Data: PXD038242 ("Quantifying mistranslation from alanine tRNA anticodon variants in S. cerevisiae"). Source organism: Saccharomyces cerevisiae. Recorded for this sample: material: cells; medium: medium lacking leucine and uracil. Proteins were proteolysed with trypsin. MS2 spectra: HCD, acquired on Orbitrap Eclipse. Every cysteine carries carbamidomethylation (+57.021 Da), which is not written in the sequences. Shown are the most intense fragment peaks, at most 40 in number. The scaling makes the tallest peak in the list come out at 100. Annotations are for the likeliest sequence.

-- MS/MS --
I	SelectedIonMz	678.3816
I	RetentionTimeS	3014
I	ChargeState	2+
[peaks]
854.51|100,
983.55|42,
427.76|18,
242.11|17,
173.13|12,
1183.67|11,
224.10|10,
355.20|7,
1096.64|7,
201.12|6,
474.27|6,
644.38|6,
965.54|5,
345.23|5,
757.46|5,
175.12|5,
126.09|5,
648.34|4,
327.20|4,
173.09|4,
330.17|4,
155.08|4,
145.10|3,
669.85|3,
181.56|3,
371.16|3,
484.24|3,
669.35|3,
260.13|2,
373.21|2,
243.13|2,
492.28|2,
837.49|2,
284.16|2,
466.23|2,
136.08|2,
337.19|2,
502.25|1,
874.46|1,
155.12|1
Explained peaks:
m/z 175.12: y1 +R
m/z 345.23: y3 +GI
m/z 474.27: y4 +E
m/z 644.38: y5 +K(ac)
m/z 757.46: y6 +L
m/z 854.51: y7 +P
m/z 427.76: y7(2+)
m/z 983.55: y8 +E
m/z 492.28: y8(2+)
m/z 1096.64: y9 +I
m/z 1183.67: y10 +S
m/z 173.09: b2 +AT
m/z 260.13: b3 +S
m/z 373.21: b4 +I
m/z 502.25: b5 +E
m/z 837.49: y7-17
m/z 965.54: y8-18
m/z 155.08: b2-18
m/z 242.11: b3-18
m/z 355.20: b4-18
m/z 484.24: b5-18
m/z 145.10: a2
m/z 173.13: int. SI-28
m/z 201.12: int. SI
m/z 243.13: int. IE
m/z 330.17: int. SIE
m/z 126.09: immonium K(ac)-17
Possible peptides:
  ATSIEPLK(ac)EGIR, 0.99
Molecular formula: C59H102N16O20 | Explained intensity: 88% | Bond coverage: 9 of 11 | From protein: General negative regulator of transcription subunit 1 (CDC39, P25655) | Order not shown by the fragments: A1-T2, G10-I11